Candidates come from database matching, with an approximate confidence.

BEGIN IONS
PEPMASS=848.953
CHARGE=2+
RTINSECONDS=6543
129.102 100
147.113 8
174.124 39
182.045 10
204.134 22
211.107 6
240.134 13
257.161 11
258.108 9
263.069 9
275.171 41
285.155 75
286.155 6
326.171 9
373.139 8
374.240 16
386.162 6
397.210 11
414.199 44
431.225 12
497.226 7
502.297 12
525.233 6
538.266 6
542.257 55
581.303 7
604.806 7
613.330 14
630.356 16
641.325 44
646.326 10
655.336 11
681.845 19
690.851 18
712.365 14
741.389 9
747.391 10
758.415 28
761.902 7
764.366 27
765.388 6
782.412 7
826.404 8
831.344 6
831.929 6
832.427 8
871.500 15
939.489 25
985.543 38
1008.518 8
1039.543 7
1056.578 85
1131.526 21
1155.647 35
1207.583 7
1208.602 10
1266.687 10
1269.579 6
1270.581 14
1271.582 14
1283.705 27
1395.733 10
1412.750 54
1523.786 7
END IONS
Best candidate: [+57.0215]-VQEQVANIQQQVAGK
Confidence in the match: 0.75
Other possibilities: none of these - 0.25
Observed mass: 1695.891 Da
Explained peaks: 129.102 [a1+], 147.113 [y1+], 204.134 [y2+], 257.161 [a2+], 258.108 [internal QE], 275.171 [y3+], 285.155 [b2+], 374.240 [y4+], 414.199 [b3+], 502.297 [y5+], 525.233 [b4-NH3+], 542.257 [b4+], 613.330 [y6-NH3+], 630.356 [y6+], 641.325 [b5+], 712.365 [b6+], 741.389 [y7-NH3+], 758.415 [y7+], 761.902 [y14-H2O++], 826.404 [b7+], 871.500 [y8+], 939.489 [b8+], 985.543 [y9+], 1039.543 [y10-NH3+], 1056.578 [y10+], 1155.647 [y11+], 1266.687 [y12-NH3+], 1283.705 [y12+], 1395.733 [y13-NH3+], 1412.750 [y13+], 1523.786 [y14-NH3+]

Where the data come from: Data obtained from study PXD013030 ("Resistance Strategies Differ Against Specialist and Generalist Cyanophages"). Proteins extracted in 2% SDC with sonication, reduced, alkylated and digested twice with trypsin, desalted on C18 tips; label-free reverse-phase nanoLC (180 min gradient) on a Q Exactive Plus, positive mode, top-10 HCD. Conditions of this sample: organism: Synechococcus; treatment: uninfected. Digestion enzyme: trypsin. The fragmentation method was HCD.